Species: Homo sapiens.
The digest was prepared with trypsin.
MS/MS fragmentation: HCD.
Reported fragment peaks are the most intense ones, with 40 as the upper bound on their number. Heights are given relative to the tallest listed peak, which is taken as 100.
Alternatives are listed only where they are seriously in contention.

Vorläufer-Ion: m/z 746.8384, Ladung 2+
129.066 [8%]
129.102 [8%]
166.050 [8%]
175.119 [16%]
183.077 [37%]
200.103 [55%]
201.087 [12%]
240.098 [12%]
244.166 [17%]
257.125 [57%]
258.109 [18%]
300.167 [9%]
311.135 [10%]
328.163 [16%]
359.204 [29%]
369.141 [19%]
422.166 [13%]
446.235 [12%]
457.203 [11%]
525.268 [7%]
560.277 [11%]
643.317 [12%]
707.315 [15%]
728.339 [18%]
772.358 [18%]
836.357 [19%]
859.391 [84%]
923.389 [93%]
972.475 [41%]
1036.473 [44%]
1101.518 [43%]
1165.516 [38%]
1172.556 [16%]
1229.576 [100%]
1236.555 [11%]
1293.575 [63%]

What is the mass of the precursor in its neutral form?
1491.662 Da; that is (m/z − 1.00728) times 2.

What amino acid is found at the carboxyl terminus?
Arginine, i.e. R.

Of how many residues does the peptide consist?
14 residues in total.

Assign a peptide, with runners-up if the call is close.
AQGAEISEM(+15.99)NSPSR, 99%

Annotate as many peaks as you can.
175.119 [y1], 359.204 [y3], 446.235 [y4], 560.277 [y5], 707.315 [y6], 836.357 [y7], 923.389 [y8], 1036.473 [y9], 1165.516 [y10], 1236.555 [y11], 1293.575 [y12], 200.103 [b2], 257.125 [b3], 328.163 [b4], 457.203 [b5], 643.317 [y6-64], 772.358 [y7-64], 859.391 [y8-64], 972.475 [y9-64], 1101.518 [y10-64], 1172.556 [y11-64], 1229.576 [y12-64], 183.077 [b2-17], 240.098 [b3-17], 311.135 [b4-17], 300.167 [a4], 129.066 [int. GA], 201.087 [int. AE], 258.109 [int. GAE]

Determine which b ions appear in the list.
b2, b3, b4 and b5.

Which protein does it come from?
Cyclic nucleotide-gated channel beta-1 (CNGB1, Q14028), residues 87 to 100.

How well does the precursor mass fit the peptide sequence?
m/z calculated: 746.8385. Resulting error: -0.1 ppm.

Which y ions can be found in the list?
y1, y3, y4, y5, y6, y7, y8, y9, y10, y11 and y12.